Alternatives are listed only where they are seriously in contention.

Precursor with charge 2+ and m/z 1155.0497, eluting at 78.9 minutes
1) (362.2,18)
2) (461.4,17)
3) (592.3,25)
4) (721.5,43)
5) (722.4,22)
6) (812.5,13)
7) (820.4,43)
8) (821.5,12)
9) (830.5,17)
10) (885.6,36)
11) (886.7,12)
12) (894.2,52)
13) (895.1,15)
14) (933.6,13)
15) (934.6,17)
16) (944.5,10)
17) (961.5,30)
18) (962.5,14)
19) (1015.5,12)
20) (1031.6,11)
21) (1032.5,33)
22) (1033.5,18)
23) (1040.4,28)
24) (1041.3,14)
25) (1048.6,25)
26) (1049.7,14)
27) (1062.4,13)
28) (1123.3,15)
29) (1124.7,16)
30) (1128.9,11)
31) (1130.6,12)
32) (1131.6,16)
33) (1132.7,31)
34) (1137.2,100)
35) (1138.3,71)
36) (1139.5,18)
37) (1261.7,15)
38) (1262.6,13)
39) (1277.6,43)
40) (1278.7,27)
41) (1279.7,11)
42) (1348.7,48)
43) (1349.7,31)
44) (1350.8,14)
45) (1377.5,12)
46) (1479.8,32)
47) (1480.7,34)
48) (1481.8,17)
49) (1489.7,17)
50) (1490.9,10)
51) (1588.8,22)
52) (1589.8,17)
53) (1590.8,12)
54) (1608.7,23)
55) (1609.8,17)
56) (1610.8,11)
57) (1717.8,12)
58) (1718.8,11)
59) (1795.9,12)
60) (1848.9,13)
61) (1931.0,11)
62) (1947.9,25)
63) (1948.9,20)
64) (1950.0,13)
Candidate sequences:
- GQLTDWEMAQTDIVEMVNTK (0.99)
PTMs: none
Monoisotopic mass: 2308.0715 Da
Bonds covered: 11 of 19
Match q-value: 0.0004
Stretches of unproven order: G1-W6, Q10-T11, N18-K20
What each peak is:
1) (362.2,18) (y3)
2) (461.4,17) (y4)
3) (592.3,25) (y5)
4) (721.5,43) (y6)
5) (722.4,22) (y6 13C)
6) (812.5,13) (b7-H2O)
7) (820.4,43) (y7)
8) (821.5,12) (y7 13C)
9) (830.5,17) (b7)
10) (885.6,36) (none)
11) (886.7,12) (none)
12) (894.2,52) (none)
13) (895.1,15) (none)
14) (933.6,13) (y8)
15) (934.6,17) (none)
16) (944.5,10) (b8-NH3)
17) (961.5,30) (b8)
18) (962.5,14) (b8 13C)
19) (1015.5,12) (b9-NH3)
20) (1031.6,11) (y9-NH3)
21) (1032.5,33) (b9)
22) (1033.5,18) (b9 13C)
23) (1040.4,28) (none)
24) (1041.3,14) (none)
25) (1048.6,25) (y9)
26) (1049.7,14) (y9 13C)
27) (1062.4,13) (none)
28) (1123.3,15) (none)
29) (1124.7,16) (none)
30) (1128.9,11) (none)
31) (1130.6,12) (none)
32) (1131.6,16) (y10-H2O)
33) (1132.7,31) (none)
34) (1137.2,100) (none)
35) (1138.3,71) (none)
36) (1139.5,18) (none)
37) (1261.7,15) (b11)
38) (1262.6,13) (b11 13C)
39) (1277.6,43) (y11)
40) (1278.7,27) (y11 13C)
41) (1279.7,11) (none)
42) (1348.7,48) (y12)
43) (1349.7,31) (y12 13C)
44) (1350.8,14) (none)
45) (1377.5,12) (none)
46) (1479.8,32) (y13)
47) (1480.7,34) (y13 13C)
48) (1481.8,17) (none)
49) (1489.7,17) (b13)
50) (1490.9,10) (b13 13C)
51) (1588.8,22) (b14)
52) (1589.8,17) (b14 13C)
53) (1590.8,12) (none)
54) (1608.7,23) (y14)
55) (1609.8,17) (y14 13C)
56) (1610.8,11) (none)
57) (1717.8,12) (b15)
58) (1718.8,11) (b15 13C)
59) (1795.9,12) (none)
60) (1848.9,13) (b16)
61) (1931.0,11) (none)
62) (1947.9,25) (b17)
63) (1948.9,20) (b17 13C)
64) (1950.0,13) (none)

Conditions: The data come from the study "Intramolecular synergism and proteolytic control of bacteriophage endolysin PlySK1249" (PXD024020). The study's record names Streptococcus agalactiae FSL S3-026 and Streptococcus dysgalactiae subsp. equisimilis SK1249. The protein sample was treated with trypsin for digestion. Fragment m/z values are accurate only to about 0.5.